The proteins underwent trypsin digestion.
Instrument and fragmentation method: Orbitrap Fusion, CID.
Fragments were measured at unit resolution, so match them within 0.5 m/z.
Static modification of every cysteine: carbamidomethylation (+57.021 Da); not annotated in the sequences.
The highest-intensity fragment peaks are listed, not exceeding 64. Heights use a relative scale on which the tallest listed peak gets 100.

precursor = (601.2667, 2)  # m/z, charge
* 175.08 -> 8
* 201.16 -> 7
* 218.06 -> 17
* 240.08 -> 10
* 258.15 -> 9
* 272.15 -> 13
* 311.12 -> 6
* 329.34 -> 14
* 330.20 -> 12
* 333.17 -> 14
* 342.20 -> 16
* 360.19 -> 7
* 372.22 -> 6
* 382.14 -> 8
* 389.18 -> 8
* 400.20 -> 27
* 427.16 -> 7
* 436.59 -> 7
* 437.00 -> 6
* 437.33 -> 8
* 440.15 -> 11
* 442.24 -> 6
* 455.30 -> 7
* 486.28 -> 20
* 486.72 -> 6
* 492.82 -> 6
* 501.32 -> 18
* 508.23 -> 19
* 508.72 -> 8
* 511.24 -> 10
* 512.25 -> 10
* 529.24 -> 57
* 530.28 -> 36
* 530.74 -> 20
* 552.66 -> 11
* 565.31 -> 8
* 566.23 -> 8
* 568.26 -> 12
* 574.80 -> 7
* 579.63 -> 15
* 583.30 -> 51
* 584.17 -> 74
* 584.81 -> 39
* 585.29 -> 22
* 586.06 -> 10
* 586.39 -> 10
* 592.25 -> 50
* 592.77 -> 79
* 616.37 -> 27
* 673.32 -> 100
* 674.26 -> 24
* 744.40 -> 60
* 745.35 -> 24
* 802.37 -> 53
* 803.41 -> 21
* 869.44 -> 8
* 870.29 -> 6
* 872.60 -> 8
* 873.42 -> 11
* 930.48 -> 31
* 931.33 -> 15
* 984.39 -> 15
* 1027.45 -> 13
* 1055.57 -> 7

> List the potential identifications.
AAEGAEGPGEDAK
Assignment confidence: confident, 99%

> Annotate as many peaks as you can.
218.06 [y2] | 333.17 [y3] | 616.37 [y6] | 673.32 [y7] | 802.37 [y8] | 873.42 [y9] | 437.33 [y9(2+)] | 930.48 [y10] | 272.15 [b3] | 400.20 [b5] | 529.24 [b6] | 869.44 [b10] | 984.39 [b11] | 1055.57 [b12] | 201.16 [y2-17] | 311.12 [b4-18] | 382.14 [b5-18] | 511.24 [b6-18] | 568.26 [b7-18] | 372.22 [a5] | 1027.45 [a12] | 501.32 [y5-18 or a6] | 592.25 [parent-18(2+)] | 674.26 [y7 M+1] | 803.41 [y8 M+1] | 931.33 [y10 M+1]

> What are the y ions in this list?
y2, y3, y6, y7, y8, y9 and y10.